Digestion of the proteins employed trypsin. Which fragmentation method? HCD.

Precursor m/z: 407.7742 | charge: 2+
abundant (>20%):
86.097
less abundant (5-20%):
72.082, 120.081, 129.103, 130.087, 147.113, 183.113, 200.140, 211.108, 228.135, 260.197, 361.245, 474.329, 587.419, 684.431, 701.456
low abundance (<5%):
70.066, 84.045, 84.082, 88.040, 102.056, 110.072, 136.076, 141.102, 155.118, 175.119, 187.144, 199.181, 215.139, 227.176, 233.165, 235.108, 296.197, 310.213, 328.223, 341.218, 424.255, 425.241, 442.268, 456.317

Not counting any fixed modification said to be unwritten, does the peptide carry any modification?
Modifications to report: none.

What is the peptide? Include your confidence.
LNILTIK
Confidence: confident, 99%

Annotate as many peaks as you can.
84.082 Imm-K-NH3, 86.097 Imm-L/I, 129.103 y1-H2O, 130.087 y1-NH3, 147.113 y1, 187.144 int(LT-CO), 199.181 int(IL-CO), 200.140 a2, 211.108 b2-NH3, 215.139 int(LT), 227.176 int(IL), 228.135 b2, 260.197 y2, 310.213 int(ILT-H2O), 328.223 int(ILT), 341.218 b3, 361.245 y3, 442.268 int(NILT), 456.317 y4-H2O, 474.329 y4, 587.419 y5, 684.431 y6-NH3, 701.456 y6

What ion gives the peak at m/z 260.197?
Ion y2 is the peak at m/z 260.197: the last 2 residues (IK), charge 1+.

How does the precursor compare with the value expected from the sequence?
Theory gives m/z 407.7735; the error is then +1.8 ppm.

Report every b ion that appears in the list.
b2 and b3.

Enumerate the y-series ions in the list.
y1, y2, y3, y4, y5 and y6.